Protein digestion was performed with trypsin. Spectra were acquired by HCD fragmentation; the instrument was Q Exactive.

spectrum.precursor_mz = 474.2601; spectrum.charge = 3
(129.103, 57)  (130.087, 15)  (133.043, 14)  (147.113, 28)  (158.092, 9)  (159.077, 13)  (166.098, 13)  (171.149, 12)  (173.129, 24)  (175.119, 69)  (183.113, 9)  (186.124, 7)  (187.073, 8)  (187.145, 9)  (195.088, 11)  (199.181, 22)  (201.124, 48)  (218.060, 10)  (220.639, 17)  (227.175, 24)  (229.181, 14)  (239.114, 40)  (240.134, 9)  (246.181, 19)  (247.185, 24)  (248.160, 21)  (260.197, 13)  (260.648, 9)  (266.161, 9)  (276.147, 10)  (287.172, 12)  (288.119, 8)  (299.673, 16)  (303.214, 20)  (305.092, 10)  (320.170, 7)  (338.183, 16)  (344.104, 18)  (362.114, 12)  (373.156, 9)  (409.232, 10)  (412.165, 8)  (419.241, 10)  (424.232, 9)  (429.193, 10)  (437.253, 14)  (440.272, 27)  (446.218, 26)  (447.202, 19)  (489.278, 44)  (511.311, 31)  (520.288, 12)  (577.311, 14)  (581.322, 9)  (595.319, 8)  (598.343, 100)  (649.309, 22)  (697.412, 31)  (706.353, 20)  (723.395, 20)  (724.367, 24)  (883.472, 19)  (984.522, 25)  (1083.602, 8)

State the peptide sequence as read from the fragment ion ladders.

Precursor at m/z 474.2601 and 3+, hence neutral mass 1419.758 Da.

We read the y series from the C-terminus, starting from water plus a proton (19.018):
y1 175.119: +156.101 = R
y2 303.214: +128.095 = K
y3 440.272: +137.058 = H
y4 511.311: +71.039 = A
y5 598.343: +87.032 = S
y6 697.412: +99.069 = V
y? 883.472: +186.060 = maybe W, or A + D, or E + G; order not shown
y? 984.522: +101.050 = T
y? 1083.602: +99.080 = V
What is left from the last y ion to MH+: 337.16 = an unassigned stretch

Take a proton (1.007) as the start and read the b series from the N-terminus:
b2 239.114: +238.107 = maybe H + T; order not shown
b3 338.183: +99.069 = V
b4 437.253: +99.070 = V
b6 595.319: +158.066 = maybe A + S, or G + T; order not shown
b7 724.367: +129.048 = E

Joining the ladders at b 595.319 and y 883.472: 57.02 = G

Partial sequence: [238.107]VVTGEVSAHKR.

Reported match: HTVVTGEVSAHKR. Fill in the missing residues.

238.107 Da is HT, whose residues add up to 238.107.
Whole peptide: calculated 1419.758 Da, measured 1419.758.

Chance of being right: 99%
Identified fragments: y5 at 598.343 | y1 at 175.119 | int. TV at 201.124 | b2 at 239.114 | y4 at 511.311 | y6 at 697.412 | y3 at 440.272 | y9 at 984.522 | b7 at 724.367 | int. TV-CO at 173.129 | b7-H2O at 706.353 | y2 at 303.214 | y8 at 883.472 | y3^2 at 220.639 | b3 at 338.183 | y5^2 at 299.673 | b6-H2O at 577.311 | b4 at 437.253 | int. TG at 159.077 | b5-H2O at 520.288 | b4-H2O at 419.241 | int. TV-H2O at 183.113 | int. SAHK at 424.232 | b5-H2O^2 at 260.648 | y1-NH3 at 158.092 | y5-NH3 at 581.322 | int. HK at 266.161 | b6 at 595.319 | int. TGE at 288.119 | int. GE at 187.073 | y10 at 1083.602 | b3-H2O at 320.170